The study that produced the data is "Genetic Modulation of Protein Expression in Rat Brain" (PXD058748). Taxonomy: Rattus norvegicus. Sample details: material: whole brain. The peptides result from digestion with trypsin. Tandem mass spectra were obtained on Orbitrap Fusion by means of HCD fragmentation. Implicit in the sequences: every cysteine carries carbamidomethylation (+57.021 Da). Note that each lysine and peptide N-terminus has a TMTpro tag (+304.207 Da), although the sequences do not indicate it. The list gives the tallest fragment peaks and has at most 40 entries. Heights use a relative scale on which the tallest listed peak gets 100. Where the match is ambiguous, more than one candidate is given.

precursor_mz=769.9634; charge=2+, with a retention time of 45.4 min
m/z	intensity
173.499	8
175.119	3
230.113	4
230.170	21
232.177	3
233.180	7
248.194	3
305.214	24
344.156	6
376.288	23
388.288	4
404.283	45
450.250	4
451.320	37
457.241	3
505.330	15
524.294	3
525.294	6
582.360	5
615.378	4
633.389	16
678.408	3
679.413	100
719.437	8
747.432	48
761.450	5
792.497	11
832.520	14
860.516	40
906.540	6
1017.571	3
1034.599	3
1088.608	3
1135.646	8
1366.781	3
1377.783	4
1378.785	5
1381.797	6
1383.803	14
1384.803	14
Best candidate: VTQNLPMK (0.99)
Modified residues: only the fixed ones; Theoretical neutral mass: 1537.9147 Da; Matched intensity: 80%; Backbone bonds with an ion: 7 of 7; Taxon: Rattus norvegicus; Observed mass: 1537.912 Da; Order not shown by the fragments: none
Annotated peaks:
230.11  int(TQ)
305.21  intact tag
344.16  int(TQN)
376.29  a1
404.28  b1
451.32  y1
457.24  int(TQNL)
505.33  b2
582.36  y2
615.38  b3-H2O
633.39  b3
679.41  y3
719.44  a4
747.43  b4
761.45  prec-NH3 2+
792.50  y4
832.52  a5
860.52  b5
906.54  y5
1017.57  y6-NH3
1034.60  y6
1088.61  b7
1135.65  y7